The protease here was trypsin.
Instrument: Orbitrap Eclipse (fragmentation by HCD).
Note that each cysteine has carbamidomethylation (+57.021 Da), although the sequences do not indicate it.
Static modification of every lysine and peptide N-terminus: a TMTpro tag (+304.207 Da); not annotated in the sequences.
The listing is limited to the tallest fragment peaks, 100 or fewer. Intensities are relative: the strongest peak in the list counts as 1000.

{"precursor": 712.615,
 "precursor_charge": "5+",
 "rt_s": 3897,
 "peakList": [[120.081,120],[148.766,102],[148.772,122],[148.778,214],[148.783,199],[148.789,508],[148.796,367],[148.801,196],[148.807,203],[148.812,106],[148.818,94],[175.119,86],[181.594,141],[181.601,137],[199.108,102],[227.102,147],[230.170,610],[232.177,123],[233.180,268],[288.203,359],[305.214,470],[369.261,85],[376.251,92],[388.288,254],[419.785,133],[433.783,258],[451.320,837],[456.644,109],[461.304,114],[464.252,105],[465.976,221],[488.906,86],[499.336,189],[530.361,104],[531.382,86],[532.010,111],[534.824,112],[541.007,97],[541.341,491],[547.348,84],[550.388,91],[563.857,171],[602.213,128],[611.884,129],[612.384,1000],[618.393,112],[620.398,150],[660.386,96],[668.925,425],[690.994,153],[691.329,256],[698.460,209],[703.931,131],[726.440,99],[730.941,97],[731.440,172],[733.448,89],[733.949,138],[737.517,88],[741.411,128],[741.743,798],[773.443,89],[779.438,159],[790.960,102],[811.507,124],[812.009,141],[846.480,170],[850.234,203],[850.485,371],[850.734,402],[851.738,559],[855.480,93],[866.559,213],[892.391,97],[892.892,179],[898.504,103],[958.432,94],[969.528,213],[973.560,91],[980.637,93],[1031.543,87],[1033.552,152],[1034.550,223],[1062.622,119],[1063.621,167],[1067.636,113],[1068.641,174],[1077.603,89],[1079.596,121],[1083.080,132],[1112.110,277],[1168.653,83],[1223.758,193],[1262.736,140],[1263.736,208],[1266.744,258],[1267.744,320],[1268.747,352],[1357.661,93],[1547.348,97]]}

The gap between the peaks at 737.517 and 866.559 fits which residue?
With a residue mass of 129.043, glutamate (E) matches the gap of 129.042.

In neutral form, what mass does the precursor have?
Mass (neutral) 3558.039 Da, computed as (m/z − 1.00728) × 5.

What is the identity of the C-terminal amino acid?
K (lysine).

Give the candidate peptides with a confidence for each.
{"KEPKPEPMEEDLPENKK": 0.99}

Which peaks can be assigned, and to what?
  451.320 y1
  499.336 y3^2
  563.857 y4^2
  1223.758 y5
  612.384 y5^2
  668.925 y6^2
  726.440 y7^2
  790.960 y8^2
  855.480 y9^2
  969.528 y11^2
  898.504 y15^3
  737.517 b1
  369.261 b1^2
  866.559 b2
  433.783 b2^2
  698.460 b4^2
  465.976 b4^3
  811.507 b6^2
  541.341 b6^3
  660.386 b9^3
  1112.110 b11^2
  741.743 b11^3
  1168.653 b12^2
  779.438 b12^3
  980.637 y3-NH3
  846.480 y9-H2O^2
  602.213 int(PMEED)
  773.443 int(PENK)
  305.214 cleaved tag
  812.009 b6^2+i

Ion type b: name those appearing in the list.
b1, b2, b4, b6, b9, b11 and b12.

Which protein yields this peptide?
Stress-induced-phosphoprotein 1 (Stip1, Q60864), residues 207 to 223.

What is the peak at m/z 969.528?
The peak at m/z 969.528 comes from y11^2, that is, the last 11 residues (PMEEDLPENKK), charge 2+.

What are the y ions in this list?
y1, y3, y4, y5, y6, y7, y8, y9, y11 and y15.